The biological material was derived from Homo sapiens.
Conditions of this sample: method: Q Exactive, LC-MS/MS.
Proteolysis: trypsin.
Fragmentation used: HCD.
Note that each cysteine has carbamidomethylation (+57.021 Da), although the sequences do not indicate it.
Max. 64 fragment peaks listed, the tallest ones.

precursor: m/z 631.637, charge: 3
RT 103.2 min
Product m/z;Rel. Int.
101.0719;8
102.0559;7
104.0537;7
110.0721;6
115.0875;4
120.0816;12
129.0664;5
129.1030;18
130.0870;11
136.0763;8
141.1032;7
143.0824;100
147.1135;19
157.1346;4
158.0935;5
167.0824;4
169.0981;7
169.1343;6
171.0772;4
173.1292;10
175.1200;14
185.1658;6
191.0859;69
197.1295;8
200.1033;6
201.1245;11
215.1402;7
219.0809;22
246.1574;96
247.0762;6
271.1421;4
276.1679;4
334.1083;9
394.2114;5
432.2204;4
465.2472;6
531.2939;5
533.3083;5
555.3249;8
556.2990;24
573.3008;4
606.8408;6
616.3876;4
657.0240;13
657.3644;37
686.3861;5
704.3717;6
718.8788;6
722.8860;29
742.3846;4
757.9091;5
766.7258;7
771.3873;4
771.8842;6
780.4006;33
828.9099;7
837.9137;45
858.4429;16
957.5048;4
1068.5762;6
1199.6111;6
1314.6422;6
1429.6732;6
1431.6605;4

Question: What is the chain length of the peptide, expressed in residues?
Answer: 17 residues in total.

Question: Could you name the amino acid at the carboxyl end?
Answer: Arginine (R).

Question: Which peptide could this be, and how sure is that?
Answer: SMDN[+0.9840]MTVRVPETVADAR (confidence 99%)

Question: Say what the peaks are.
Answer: 175.1200: y1, 246.1574: y2, 432.2204: y4, 531.2939: y5, 858.4429: y8, 957.5048: y9, 606.8408: y11^2, 657.3644: y12^2, 722.8860: y13^2, 780.4006: y14^2, 837.9137: y15^2, 219.0809: b2, 334.1083: b3, 158.0935: y1-NH3, 771.3873: y14-H2O^2, 771.8842: y14-NH3^2, 828.9099: y15-H2O^2, 191.0859: a2, 169.1343: int VP-CO, 173.1292: int TV-CO, 197.1295: int VP, 201.1245: int TV, 247.0762: int MD, 102.0559: E immonium, 104.0537: M immonium

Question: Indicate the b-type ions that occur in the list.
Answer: b2 and b3.

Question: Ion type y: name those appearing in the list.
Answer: y1, y2, y4, y5, y8, y9, y11, y12, y13, y14 and y15.